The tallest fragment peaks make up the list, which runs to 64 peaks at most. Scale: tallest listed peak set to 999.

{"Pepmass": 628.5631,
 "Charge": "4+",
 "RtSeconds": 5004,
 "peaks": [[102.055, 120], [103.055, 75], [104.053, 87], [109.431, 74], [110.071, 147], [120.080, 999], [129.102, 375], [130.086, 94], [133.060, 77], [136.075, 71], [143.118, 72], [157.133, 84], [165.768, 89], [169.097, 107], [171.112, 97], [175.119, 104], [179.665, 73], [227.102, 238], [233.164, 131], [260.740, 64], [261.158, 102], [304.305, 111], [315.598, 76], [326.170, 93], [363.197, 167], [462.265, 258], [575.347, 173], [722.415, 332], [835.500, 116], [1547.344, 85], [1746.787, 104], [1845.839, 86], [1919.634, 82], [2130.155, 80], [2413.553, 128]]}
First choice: EKNMHSFNTDPEVFIFLVSTR
Assignment confidence: 0.90
Modified residues: none | Formula: C113H171N29O34S | Mass error: -1.2 ppm | Explained intensity: 59% | Bond coverage: 6 of 20 | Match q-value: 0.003 | Protein match: Lymphoid-specific helicase (HELLS, Q9NRZ9) | Protein's organism: Homo sapiens | Residues the ladder does not order: E1-F14, S19-T20
Annotation: 175.119 (y1) | 363.197 (y3) | 462.265 (y4) | 575.347 (y5) | 722.415 (y6) | 835.500 (y7) | 102.055 (a1) | 227.102 (internal PE) | 233.164 (internal FI-CO) | 261.158 (internal FI) | 326.170 (internal PEV) | 104.053 (imm(M)) | 110.071 (imm(H)) | 120.080 (imm(F))

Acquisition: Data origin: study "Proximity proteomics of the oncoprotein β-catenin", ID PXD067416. organism=Homo sapiens. Sample details: strain: HEK293T; material: cells, streptavidin pull-down of biotinylated proteins; treatment: biotin; dose: 500 µM biotin; time: 0.5 h biotin labelling; medium: DMEM with 10% fetal bovine serum. Digestion enzyme: trypsin. Spectra were acquired by HCD fragmentation; the instrument was LTQ Orbitrap Velos.